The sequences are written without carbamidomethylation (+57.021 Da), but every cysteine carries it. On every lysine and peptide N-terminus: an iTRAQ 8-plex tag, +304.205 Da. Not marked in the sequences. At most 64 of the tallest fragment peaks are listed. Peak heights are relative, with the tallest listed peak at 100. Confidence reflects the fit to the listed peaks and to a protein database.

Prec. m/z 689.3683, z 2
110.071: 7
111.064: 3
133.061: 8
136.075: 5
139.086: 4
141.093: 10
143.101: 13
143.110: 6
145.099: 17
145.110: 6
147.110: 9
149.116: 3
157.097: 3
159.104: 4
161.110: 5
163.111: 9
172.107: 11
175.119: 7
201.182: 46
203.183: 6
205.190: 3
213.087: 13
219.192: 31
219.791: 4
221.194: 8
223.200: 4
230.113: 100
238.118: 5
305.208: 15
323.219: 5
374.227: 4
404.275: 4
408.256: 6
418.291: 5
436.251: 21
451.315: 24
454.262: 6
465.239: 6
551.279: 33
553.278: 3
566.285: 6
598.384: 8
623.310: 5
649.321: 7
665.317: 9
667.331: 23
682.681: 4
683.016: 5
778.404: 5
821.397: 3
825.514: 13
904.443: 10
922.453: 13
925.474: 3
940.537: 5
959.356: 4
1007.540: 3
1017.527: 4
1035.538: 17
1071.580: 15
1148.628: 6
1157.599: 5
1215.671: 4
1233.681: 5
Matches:
- CTTPGTLIPN | 0.99
Modifications: only the fixed ones
Elemental formula: C52[13C]7H100N15[15N]O19S
Backbone bonds with an ion: 8 of 9
Stretches of unproven order: P4-G5
Peaks accounted for: 230.113 y2; 667.331 b3; 1035.538 b7; 305.208 tag ion; 922.453 b6; 213.087 y2-NH3; 904.443 b6-H2O; 133.061 y1; 649.321 b3-H2O; 465.239 b1; 1148.628 b8; 566.285 b2; 1017.527 b7-H2O; 1007.540 a7; 821.397 b5

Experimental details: Taxonomy: Penaeus vannamei. Sample conditions: material: hepatopancreas; treatment: white spot syndrome virus infection; time: 12 h post infection. Enzyme: trypsin. MS used: Q Exactive HF.